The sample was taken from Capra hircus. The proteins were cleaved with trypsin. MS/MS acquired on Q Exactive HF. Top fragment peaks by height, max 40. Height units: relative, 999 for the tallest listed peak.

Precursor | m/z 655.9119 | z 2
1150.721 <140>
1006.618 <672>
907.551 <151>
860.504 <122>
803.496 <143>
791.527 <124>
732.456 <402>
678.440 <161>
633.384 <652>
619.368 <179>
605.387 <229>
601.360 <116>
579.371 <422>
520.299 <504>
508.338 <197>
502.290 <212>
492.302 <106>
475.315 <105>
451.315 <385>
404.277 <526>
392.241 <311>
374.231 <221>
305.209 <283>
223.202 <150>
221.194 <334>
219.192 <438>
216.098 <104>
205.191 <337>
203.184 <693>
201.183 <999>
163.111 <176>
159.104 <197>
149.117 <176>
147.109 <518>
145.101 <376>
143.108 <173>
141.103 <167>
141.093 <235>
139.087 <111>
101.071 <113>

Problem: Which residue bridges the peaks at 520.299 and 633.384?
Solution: Observed difference: 113.085. Matching residue: leucine or isoleucine (L/I). Residue mass: 113.084.

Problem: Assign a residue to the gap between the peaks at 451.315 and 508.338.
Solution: Between the peaks lies a gap of 57.023, matching glycine (G), for which the residue mass is 57.021.

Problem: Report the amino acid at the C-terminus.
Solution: Residue: lysine (K).

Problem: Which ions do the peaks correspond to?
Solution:
y(1) +K[iTRAQ8plex] 451.315
y(2) +G 508.338
y(3) +A 579.371
y(4) +V 678.440
y(5) +L 791.527
b(1) +[iTRAQ8plex]-S 392.241
b(2) +Q 520.299
b(3) +L 633.384
b(4) +V 732.456
b(5) +A 803.496
b(6) +G 860.504
b(2)-H2O 502.290
a(2) 492.302
a(3) 605.387
immonium Q 101.071
whole tag 305.209

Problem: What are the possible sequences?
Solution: {"[iTRAQ8plex]-SQLVAGK[iTRAQ8plex]": 0.99}

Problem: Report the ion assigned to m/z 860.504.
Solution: The identity of the m/z 860.504 peak is b(6): the first 6 residues (SQLVAG), charge 1+.

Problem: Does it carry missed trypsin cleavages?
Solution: No missed sites.

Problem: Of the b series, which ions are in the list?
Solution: b1, b2, b3, b4, b5 and b6.